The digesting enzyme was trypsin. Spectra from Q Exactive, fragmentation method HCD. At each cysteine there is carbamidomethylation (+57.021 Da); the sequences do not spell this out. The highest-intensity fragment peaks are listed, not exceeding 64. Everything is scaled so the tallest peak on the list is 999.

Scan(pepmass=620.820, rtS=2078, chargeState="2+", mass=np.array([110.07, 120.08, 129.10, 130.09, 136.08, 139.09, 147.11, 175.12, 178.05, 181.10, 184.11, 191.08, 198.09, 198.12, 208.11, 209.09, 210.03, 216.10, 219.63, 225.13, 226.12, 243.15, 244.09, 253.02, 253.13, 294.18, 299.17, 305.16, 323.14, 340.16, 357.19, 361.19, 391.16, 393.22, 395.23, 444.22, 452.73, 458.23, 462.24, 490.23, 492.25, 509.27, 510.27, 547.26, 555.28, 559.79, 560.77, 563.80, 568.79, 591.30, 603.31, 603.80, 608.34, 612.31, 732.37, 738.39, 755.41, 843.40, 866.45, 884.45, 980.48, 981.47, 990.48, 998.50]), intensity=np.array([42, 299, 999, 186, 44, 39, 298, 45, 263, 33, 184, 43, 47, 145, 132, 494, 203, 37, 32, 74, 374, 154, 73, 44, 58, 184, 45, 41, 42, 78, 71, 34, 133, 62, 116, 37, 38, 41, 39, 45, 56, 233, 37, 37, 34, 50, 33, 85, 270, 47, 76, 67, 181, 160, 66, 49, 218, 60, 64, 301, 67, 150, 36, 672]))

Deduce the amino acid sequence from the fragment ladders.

The precursor at m/z 620.820, charge 2+, has a neutral mass of 1239.625 Da.

y series, C-terminal end first, starting from the mass of water plus a proton (19.018):
y1 147.11: +128.09 = K
y2 294.18: +147.07 = F
y3 395.23: +101.05 = T
y4 509.27: +114.04 = N
y5 608.34: +99.07 = V
y6 755.41: +147.07 = F
y7 884.45: +129.04 = E
y8 998.50: +114.05 = N
How far from the last y ion to MH+? 242.13 = tentatively E + L/I, or K + N, order unknown

b series from the N-terminal end, starting value H+ (1.007):
b2 243.15: +242.14 = tentatively E + L/I, or K + N, order unknown
b3 357.19: +114.04 = N
b(n) 732.37: +375.18 = residues not identified by this step

Result: [242.14]NEFVNTFK, incomplete where a mass is shown.

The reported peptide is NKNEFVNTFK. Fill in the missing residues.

242.14 Da is NK, whose residues add up to 242.138.
The peptide's calculated mass is 1239.625 Da.

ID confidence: 0.99
Identified fragments: 120.08 = imm. F, 129.10 = y1-18, 130.09 = y1-17, 147.11 = y1, 198.09 = int NT-18, 216.10 = int NT, 225.13 = b2-18, 226.12 = b2-17, 243.15 = b2, 244.09 = int NE, 294.18 = y2, 340.16 = b3-17, 357.19 = b3, 361.19 = int FVN, 391.16 = int NEF, 395.23 = y3, 462.24 = int FVNT, 490.23 = int NEFV, 509.27 = y4, 555.28 = y9-17^2+, 563.80 = y9^2+, 608.34 = y5, 612.31 = prec-17^2+, 732.37 = b6, 738.39 = y6-17, 755.41 = y6, 866.45 = y7-18, 884.45 = y7, 980.48 = y8-18, 981.47 = y8-17, 998.50 = y8